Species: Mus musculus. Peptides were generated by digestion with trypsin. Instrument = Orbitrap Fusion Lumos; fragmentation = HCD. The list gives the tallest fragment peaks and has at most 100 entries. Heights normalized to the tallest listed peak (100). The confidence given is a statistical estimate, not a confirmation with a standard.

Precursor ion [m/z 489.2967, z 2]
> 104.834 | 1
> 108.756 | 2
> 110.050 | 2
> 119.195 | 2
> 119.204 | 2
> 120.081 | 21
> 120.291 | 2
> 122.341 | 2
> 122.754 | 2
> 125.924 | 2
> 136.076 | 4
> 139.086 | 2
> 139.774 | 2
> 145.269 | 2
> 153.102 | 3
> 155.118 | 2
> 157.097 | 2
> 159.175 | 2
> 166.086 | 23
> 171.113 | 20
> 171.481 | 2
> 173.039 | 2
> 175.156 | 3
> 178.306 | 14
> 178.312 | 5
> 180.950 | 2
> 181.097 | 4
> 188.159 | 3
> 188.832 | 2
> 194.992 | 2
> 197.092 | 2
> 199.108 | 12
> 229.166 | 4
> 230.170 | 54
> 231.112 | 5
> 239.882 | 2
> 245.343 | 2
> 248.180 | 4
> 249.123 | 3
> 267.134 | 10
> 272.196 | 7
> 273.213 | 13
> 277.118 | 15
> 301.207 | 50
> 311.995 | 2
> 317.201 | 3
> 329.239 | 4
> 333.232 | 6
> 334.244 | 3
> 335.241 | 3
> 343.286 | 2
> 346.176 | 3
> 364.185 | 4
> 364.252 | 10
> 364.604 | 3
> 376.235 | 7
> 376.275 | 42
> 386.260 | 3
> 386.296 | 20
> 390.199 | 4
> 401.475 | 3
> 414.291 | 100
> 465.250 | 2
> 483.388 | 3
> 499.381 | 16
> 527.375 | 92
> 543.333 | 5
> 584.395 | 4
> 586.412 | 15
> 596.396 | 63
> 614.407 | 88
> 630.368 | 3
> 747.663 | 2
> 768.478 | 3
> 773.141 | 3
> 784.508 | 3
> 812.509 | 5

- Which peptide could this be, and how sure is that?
  1. [TMT6plex]-ALLSPTF (confidence 98%)

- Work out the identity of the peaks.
  y1 (166.09), y2 (267.13), y3 (364.19), b1 (301.21), b2 (414.29), b3 (527.38), b4 (614.41), b6 (812.51), y2-H2O (249.12), y3-H2O (346.18), b4-H2O (596.40), a1 (273.21), a2 (386.30), a3 (499.38), a4 (586.41), a6 (784.51), internal PT-CO (171.11), internal PT-H2O (181.10), internal PT (199.11), imm(F) (120.08), whole tag (230.17)

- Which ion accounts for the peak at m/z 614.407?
  The ion b4 accounts for m/z 614.407: the first 4 residues (ALLS), charge 1+.

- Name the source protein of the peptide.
  Cytochrome P450 3A11 (Cyp3a11, Q64459), residues 131 to 137 (other genes whose proteins hold it: 5).